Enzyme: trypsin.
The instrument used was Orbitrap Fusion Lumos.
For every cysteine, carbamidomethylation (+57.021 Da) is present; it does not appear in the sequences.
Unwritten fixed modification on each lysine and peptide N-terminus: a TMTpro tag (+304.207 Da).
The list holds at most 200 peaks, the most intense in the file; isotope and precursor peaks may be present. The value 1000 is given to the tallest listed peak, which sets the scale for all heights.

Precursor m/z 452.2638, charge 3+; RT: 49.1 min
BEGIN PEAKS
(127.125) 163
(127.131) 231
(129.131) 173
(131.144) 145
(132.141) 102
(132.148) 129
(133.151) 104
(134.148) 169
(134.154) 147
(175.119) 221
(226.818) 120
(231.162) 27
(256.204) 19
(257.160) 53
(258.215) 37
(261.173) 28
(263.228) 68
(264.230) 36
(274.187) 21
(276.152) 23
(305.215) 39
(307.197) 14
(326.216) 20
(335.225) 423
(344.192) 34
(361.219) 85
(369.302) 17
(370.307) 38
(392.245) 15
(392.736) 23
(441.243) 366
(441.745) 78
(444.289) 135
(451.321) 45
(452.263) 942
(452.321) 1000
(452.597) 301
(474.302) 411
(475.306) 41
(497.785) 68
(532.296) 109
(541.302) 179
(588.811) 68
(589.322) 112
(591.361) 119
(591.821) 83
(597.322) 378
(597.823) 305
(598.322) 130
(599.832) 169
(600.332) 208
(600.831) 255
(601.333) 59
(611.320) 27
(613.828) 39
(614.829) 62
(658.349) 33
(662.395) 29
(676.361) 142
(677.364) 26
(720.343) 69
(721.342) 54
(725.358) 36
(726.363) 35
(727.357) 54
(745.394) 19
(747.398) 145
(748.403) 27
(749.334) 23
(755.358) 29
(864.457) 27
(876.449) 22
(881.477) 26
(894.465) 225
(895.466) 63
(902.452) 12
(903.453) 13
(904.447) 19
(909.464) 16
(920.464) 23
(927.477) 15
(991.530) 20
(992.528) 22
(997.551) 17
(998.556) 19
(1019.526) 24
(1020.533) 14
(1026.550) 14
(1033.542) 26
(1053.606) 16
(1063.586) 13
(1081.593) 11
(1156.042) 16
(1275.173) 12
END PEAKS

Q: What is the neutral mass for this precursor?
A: The m/z less the proton mass (1.00728), all multiplied by 3, is 1353.770 Da.

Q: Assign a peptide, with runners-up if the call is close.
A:
1) RFASDLSVR - 0.99

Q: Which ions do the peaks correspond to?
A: 175.119 is y1, 274.187 is y2, 361.219 is y3, 474.302 is y4, 676.361 is y6, 747.398 is y7, 894.465 is y8, 231.162 is b1^2, 881.477 is b5, 441.243 is b5^2, 497.785 is b6^2, 1081.593 is b7, 541.302 is b7^2, 257.160 is y2-17, 344.192 is y3-17, 658.349 is y6-18, 876.449 is y8-18, 591.361 is b2-17, 662.395 is b3-17, 864.457 is b5-17, 1063.586 is b7-18, 532.296 is b7-18^2, 1053.606 is a7, 452.263 is parent^3, 305.215 is tag ion, 127.125 is reporter, 127.131 is reporter, 129.131 is reporter, 131.144 is reporter, 132.141 is reporter, 132.148 is reporter, 133.151 is reporter, 134.148 is reporter, 134.154 is reporter, 441.745 is b5^2 13C, 452.597 is parent^3 13C, 475.306 is y4 13C, 677.364 is y6 13C, 748.403 is y7 13C, 895.466 is y8 13C